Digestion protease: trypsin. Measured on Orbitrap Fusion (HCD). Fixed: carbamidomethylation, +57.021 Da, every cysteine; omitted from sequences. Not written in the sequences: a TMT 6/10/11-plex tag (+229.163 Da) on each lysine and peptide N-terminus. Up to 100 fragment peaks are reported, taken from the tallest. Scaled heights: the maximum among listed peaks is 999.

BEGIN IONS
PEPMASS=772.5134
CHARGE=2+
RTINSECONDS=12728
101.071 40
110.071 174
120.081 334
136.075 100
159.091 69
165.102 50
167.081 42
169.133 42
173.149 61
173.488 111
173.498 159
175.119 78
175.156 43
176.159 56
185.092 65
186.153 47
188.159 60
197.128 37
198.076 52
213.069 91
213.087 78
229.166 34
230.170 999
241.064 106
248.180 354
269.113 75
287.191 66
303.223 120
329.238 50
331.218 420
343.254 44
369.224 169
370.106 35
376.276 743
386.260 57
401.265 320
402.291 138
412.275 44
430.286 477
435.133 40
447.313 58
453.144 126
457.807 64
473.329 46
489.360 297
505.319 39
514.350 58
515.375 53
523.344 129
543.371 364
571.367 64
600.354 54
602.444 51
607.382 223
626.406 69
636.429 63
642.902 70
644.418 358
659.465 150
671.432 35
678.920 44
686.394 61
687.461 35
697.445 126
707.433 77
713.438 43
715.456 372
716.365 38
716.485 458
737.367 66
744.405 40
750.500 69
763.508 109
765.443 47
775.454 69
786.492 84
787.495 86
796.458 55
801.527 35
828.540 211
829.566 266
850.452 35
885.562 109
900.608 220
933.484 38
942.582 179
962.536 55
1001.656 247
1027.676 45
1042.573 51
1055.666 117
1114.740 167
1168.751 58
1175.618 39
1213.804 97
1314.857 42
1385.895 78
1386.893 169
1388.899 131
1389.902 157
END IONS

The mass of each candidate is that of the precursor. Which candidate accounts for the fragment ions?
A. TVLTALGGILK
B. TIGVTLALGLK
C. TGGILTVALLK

Option A. For the b and y ions, the match counts are 20 for A, 8 for B and 9 for C.

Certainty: very strong, 99%
Peak labels:
ion	m/z
y1	376.276
y2	489.360
y3	602.444
y4	659.465
y5	716.485
y6	829.566
y7	900.608
y8	1001.656
y9	1114.740
y10	1213.804
b1	331.218
b2	430.286
b3	543.371
b4	644.418
b5	715.456
b6	828.540
b7	885.562
b8	942.582
b9	1055.666
b10	1168.751
b2-H2O	412.275
b4-H2O	626.406
b5-H2O	697.445
a1	303.223
a2	402.291
a3	515.375
a5	687.461
a9	1027.676
precursor-H2O²⁺	763.508
tag ion	230.170